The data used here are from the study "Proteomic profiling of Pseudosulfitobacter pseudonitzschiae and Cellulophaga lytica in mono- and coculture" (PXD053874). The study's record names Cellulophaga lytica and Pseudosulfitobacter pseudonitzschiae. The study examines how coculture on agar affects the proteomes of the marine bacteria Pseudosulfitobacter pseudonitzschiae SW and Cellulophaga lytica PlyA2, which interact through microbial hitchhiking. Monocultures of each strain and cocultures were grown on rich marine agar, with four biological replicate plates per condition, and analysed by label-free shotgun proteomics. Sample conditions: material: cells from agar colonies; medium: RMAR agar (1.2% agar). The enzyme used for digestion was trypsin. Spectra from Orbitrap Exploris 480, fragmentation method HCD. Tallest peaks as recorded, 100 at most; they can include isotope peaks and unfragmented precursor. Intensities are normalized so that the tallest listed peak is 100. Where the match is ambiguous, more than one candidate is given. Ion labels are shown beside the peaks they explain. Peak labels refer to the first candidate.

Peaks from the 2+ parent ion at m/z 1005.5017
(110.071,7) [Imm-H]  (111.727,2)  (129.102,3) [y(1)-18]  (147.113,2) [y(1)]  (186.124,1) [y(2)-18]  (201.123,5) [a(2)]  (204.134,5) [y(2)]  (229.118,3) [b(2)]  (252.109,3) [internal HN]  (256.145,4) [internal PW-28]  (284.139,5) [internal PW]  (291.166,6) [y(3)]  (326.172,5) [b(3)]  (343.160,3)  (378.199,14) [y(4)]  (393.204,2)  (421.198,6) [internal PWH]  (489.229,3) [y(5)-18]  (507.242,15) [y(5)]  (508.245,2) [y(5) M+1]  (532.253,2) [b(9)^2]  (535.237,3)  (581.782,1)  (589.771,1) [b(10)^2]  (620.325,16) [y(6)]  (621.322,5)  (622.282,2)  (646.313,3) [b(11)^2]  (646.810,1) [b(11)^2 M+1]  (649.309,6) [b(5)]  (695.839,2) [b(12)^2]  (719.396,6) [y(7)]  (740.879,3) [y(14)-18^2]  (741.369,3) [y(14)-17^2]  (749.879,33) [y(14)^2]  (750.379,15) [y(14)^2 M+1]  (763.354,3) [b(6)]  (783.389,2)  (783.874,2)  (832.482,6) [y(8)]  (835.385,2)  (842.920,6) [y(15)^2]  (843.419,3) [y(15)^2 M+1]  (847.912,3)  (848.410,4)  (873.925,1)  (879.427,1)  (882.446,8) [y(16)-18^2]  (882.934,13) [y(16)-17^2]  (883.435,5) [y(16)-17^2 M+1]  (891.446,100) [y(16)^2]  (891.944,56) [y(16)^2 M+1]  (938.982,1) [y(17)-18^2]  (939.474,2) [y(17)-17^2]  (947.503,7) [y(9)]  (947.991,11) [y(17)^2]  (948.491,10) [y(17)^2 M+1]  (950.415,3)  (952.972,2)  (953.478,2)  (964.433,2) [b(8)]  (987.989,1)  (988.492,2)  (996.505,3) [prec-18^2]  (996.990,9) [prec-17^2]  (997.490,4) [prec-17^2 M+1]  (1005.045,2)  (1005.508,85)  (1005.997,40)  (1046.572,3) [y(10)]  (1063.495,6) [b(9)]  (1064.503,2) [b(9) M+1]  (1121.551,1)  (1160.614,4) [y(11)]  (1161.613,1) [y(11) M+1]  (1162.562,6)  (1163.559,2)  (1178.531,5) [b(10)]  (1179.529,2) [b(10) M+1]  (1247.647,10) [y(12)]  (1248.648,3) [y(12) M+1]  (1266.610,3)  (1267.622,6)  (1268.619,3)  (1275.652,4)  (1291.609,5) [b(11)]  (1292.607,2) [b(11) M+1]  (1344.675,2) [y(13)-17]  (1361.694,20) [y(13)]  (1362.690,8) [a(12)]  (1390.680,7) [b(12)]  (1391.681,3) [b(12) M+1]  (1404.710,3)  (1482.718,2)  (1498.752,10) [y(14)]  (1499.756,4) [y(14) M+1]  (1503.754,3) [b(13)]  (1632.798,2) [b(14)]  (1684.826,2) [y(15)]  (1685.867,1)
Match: DIPWHNSNVDLVIESSGK
Match confidence: 0.99
Other possibilities: nothing close
PTMs: none
Elemental formula: C88H136N24O30
Calculated monoisotopic mass: 2008.9854 Da
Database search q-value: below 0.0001
Measured neutral mass: 2008.989 Da
Stretches of unproven order: none